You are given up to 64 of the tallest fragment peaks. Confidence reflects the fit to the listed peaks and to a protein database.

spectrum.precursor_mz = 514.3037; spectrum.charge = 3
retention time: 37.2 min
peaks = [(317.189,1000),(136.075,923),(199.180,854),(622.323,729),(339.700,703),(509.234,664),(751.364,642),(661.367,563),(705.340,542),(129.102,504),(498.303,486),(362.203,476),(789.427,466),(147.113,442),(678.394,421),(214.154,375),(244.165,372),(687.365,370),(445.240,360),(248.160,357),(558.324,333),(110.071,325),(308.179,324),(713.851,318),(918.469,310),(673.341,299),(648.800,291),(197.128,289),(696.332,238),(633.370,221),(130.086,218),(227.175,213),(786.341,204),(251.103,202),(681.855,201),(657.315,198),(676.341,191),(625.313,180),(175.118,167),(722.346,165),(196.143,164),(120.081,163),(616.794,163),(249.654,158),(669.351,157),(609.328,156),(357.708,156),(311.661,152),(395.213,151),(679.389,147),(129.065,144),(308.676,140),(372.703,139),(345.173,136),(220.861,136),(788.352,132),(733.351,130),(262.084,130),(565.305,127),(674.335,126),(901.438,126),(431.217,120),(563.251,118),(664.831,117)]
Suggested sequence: HRHIAVVLEEIPK (90%)
Precursor mass error: +0.5 ppm | Bonds covered: 4 of 12 | Protein match: Syntaxin-binding protein 3 (STXBP3, O00186) | Position in protein: 294-306 | Neutral mass: 1539.889 Da | Order taken from the database: H1-A5, V7-I11
Labelled peaks:
147.113 → y1
244.165 → y2
308.179 → b5^2+
357.708 → b6^2+
129.102 → y1-H2O
130.086 → y1-NH3
110.071 → immonium H

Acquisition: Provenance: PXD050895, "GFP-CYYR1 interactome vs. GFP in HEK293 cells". Organism: Homo sapiens. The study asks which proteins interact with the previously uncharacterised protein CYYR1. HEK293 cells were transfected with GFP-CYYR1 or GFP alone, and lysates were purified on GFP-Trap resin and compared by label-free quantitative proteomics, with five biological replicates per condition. Conditions of this sample: strain: HEK293; material: cell lysate; extract: GFP-Trap affinity pull-down. Protease: trypsin. Acquisition: HCD on Q Exactive HF-X.